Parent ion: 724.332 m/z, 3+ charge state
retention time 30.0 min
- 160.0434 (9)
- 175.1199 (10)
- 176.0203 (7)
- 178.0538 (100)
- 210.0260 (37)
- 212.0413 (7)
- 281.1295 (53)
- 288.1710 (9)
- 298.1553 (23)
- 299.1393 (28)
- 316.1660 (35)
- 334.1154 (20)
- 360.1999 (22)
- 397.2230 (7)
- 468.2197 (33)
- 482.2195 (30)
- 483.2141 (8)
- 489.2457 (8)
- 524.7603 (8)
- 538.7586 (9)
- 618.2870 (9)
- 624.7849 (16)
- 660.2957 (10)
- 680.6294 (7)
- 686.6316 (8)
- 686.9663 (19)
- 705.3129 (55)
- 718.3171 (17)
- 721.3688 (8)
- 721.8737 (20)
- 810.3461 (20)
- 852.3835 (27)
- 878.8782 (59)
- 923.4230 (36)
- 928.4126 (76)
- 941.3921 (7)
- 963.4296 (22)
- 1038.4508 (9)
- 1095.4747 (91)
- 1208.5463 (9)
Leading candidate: IW(ox)VHNC(cam)HIGDAFSEEANR
How sure: leaning
Fragment matches: 175.1199 (y1) | 360.1999 (y3) | 489.2457 (y4) | 618.2870 (y5) | 705.3129 (y6) | 852.3835 (y7) | 923.4230 (y8) | 1038.4508 (y9) | 1095.4747 (y10) | 1208.5463 (y11) | 810.3461 (y14++) | 878.8782 (y15++) | 928.4126 (y16++) | 686.6316 (y17+++) | 316.1660 (b2) | 963.4296 (b7) | 482.2195 (b7++) | 538.7586 (b8++) | 624.7849 (b10++) | 660.2957 (b11++) | 298.1553 (b2-H2O) | 397.2230 (b3-H2O) | 288.1710 (a2) | 718.3171 (prec-H2O+++) | 686.9663 (y17+++ iso1)

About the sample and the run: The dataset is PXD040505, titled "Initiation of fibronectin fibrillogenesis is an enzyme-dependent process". This one is from Homo sapiens. Digestion was done with trypsin. Fragmentation | HCD.